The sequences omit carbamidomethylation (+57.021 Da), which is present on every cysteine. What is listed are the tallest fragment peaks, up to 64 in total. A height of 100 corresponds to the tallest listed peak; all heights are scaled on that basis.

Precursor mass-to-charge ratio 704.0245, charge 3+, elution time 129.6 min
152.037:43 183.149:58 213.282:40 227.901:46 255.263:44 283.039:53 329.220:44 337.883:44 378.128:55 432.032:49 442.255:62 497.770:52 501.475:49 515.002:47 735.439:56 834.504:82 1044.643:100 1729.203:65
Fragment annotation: y_9 at 1044.643, y_7 at 834.504, y_6 at 735.439, b_3 at 378.128, y_3-H2O at 329.220
Call: FDDFNNQGQPLVIQFTVK (prob. 60%)
Measured neutral mass: 2109.052 Da

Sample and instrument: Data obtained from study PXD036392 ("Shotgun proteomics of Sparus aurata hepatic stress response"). The sample comes from Sparus aurata. Digestion enzyme: trypsin. Recorded on Q Exactive.